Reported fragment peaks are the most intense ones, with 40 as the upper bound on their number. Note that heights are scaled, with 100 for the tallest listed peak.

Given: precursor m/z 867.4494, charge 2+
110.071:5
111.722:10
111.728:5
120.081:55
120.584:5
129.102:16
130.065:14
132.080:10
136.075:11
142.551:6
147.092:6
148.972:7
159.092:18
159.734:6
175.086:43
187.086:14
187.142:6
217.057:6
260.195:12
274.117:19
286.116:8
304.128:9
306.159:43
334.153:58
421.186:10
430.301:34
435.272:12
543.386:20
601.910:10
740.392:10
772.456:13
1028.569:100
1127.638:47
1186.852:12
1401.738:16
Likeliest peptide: FWSWVGQANDIGLLK (prob. 0.99)
Modified residues: none
Calculated mass: 1732.8937 Da
Error: -5.4 ppm
Intensity explained: 66%
Backbone bonds with an ion: 8 of 14
From protein: Probable threonine protease PRSS50 (PRSS50, Q9UI38)
Organism: Homo sapiens
Residues whose order the peaks leave open: F1-W2, G6-A8, N9-D10, G12-L13, L14-K15
Peak identities:
y2: 260.195
y4: 430.301
y5: 543.386
y7: 772.456
y10: 1028.569
y11: 1127.638
b2: 334.153
b3: 421.186
y1-H2O: 129.102
a2: 306.159
internal WS: 274.117
F immonium: 120.081
W immonium: 159.092

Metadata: The sample under study is from Homo sapiens. Cleaved with trypsin. Fragmentation type: HCD.